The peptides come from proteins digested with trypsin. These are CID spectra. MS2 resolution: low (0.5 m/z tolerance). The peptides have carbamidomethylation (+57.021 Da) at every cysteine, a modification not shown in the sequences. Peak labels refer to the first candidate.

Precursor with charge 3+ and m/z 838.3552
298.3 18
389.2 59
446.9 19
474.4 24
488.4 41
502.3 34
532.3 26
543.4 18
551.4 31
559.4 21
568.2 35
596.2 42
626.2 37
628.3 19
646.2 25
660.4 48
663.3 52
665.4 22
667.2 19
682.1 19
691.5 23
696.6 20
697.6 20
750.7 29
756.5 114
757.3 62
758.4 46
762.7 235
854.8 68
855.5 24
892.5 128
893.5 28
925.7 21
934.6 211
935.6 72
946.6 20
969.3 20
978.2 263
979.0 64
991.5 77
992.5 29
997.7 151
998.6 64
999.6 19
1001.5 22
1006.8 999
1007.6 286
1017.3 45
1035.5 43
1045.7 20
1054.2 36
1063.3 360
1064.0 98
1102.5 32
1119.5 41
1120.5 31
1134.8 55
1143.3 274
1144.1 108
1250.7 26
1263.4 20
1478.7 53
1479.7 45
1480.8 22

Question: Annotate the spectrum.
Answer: 1006.8 y18 2+, 1063.3 y19 2+, 1143.3 y20 2+, 978.2 y17 2+, 762.7 y20 3+, 934.6 y16 2+, 997.7 y18-H2O 2+, 892.5 y7, 756.5 y20-H2O 3+, 991.5 y8, 389.2 b3, 1478.7 y12, 663.3 y5, 1479.7 y12 13C, 1035.5 b10, 502.3 b4, 1102.5 y9-NH3, 992.5 y8 13C, 893.5 y7 13C, 1250.7 y10, 691.5 y11 2+

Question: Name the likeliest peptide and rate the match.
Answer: VECLGSCGTAPMMQVNDSYHEK
Confidence: 0.99